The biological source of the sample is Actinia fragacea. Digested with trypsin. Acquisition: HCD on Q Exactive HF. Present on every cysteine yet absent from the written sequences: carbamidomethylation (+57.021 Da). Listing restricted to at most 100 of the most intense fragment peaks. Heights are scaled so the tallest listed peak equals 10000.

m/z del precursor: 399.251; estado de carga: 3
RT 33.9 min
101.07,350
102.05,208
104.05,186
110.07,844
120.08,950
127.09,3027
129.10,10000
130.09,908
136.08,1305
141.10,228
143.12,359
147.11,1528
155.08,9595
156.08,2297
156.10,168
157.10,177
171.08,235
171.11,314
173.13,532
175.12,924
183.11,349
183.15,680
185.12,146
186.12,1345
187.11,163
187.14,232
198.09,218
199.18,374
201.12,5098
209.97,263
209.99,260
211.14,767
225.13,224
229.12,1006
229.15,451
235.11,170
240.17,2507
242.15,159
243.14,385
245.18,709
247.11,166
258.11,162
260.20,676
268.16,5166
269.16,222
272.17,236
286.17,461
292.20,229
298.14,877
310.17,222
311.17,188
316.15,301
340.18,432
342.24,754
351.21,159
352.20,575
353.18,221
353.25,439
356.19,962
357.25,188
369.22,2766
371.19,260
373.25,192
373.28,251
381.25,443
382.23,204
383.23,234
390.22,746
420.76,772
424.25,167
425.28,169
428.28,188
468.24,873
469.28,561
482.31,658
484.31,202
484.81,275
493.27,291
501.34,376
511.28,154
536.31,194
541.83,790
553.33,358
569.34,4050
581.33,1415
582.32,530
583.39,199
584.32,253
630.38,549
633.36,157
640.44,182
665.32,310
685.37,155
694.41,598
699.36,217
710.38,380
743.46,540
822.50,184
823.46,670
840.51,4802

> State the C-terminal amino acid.
Lysine, written K.

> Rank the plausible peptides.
{"LGGKPLEQLIK": "secure"}

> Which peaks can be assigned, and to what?
y1 = 147.11; y2 = 260.20; y3 = 373.28; y3++ = 187.14; y4 = 501.34; y5 = 630.38; y6 = 743.46; y7 = 840.51; y7++ = 420.76; y8++ = 484.81; y10++ = 541.83; b2 = 171.11; b8 = 823.46; y1-H2O = 129.10; y1-NH3 = 130.09; y4-NH3 = 484.31; y7-H2O = 822.50; a2 = 143.12; Imm-Q = 101.07; Imm-E = 102.05

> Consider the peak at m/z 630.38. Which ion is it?
Ion y5 is the peak at m/z 630.38: the last 5 residues (EQLIK), charge 1+.

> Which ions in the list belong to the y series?
y1, y2, y3, y4, y5, y6, y7, y8 and y10.